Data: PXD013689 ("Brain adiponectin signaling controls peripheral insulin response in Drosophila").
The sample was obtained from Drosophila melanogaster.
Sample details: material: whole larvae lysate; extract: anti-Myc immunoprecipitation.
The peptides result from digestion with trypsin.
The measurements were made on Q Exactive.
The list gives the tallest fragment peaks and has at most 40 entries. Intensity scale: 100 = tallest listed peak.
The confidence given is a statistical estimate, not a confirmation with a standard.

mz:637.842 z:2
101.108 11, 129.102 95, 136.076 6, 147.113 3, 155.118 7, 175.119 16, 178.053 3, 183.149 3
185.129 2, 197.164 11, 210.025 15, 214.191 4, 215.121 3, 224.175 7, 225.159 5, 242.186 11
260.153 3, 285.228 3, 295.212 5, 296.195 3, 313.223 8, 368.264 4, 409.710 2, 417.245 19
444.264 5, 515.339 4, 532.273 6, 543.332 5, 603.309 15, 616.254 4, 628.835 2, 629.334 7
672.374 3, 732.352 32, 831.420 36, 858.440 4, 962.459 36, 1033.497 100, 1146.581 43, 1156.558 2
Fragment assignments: 175.119 -> y1, 417.245 -> y3, 532.273 -> y4, 603.309 -> y5, 732.352 -> y6, 831.420 -> y7, 962.459 -> y8, 1033.497 -> y9, 1146.581 -> y10, 242.186 -> b2, 313.223 -> b3, 444.264 -> b4, 543.332 -> b5, 672.374 -> b6, 858.440 -> b8, 224.175 -> b2-H2O, 225.159 -> b2-NH3, 295.212 -> b3-H2O, 296.195 -> b3-NH3, 101.108 -> a1, 214.191 -> a2, 285.228 -> a3, 515.339 -> a5, 628.835 -> precursor-H2O++, 629.334 -> precursor-NH3++, 185.129 -> internal LA
Peptide call: KLAMVEADLER
Reliability: 99%
Alternatives: nothing close
Calculated mass: 1273.6700 Da
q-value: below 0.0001
Order not fixed by the main ion series: L9-E10